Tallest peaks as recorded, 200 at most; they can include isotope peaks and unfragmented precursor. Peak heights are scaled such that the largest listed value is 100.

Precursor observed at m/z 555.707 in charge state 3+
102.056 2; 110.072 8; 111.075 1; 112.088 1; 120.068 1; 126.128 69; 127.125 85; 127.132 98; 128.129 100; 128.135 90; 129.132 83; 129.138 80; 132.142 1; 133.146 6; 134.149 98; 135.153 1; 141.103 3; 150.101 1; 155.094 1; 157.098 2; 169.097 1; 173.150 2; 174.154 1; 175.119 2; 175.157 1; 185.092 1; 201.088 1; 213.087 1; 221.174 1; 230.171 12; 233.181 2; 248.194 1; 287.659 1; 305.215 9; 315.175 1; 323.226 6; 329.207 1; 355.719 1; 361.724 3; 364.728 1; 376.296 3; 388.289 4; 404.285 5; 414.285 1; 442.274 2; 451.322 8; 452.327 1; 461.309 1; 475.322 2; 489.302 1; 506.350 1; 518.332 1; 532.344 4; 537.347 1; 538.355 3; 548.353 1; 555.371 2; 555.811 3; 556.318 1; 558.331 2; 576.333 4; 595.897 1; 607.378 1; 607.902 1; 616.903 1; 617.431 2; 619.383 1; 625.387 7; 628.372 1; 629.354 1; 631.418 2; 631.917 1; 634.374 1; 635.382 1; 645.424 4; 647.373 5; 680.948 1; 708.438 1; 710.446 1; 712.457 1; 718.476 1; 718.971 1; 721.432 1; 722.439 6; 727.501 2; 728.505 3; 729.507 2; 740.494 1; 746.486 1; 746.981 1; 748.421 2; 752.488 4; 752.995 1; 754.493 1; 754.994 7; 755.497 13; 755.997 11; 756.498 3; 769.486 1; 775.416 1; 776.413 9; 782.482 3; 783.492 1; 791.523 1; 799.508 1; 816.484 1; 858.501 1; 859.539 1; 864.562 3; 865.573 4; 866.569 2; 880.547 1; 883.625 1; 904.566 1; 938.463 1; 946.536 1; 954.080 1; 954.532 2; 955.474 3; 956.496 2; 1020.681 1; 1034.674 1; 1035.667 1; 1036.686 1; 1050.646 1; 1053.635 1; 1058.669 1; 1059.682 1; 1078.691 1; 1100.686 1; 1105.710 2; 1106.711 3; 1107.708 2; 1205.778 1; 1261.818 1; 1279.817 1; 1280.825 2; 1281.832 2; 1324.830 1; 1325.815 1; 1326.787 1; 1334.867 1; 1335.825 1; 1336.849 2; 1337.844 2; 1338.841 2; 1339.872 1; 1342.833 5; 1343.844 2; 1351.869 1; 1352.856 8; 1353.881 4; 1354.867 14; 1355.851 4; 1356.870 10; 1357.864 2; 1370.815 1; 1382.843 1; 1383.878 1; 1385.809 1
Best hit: (tmtpro)-VAGIHK(tmtpro)K(tmtpro)
Certainty: almost certain
Modifications: a TMTpro tag on the N-terminus, a TMTpro tag on K6 and a TMTpro tag on K7; Formula: C58[13C]21H136N14[15N]6O17; Calculated mass: 1664.0919 Da; Share of listed intensity explained: 74%; Neutral mass: 1664.099 Da
Peak assignments:
110.072,imm H
111.075,imm H+i
126.128,reporter ion
127.125,reporter ion
127.132,reporter ion
128.129,reporter ion
128.135,reporter ion
129.132,reporter ion
129.138,reporter ion
132.142,reporter ion
133.146,reporter ion
134.149,reporter ion
135.153,reporter ion
305.215,cleaved tag
376.296,a1
404.285,b1
451.322,y1
452.327,y1+i
475.322,b2
532.344,b3
595.897,y5²⁺
607.902,b6²⁺
617.431,a4
631.418,y6²⁺
631.917,y6²⁺+i
645.424,b4
754.493,a5
782.482,b5
783.492,b5+i
883.625,y2
1020.681,y3
1261.818,y6

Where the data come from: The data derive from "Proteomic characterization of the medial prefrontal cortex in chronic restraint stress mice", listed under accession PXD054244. Source organism: Mus musculus. Sample details: material: medial prefrontal cortex. The peptides result from digestion with trypsin. Instrument: Orbitrap Fusion Lumos.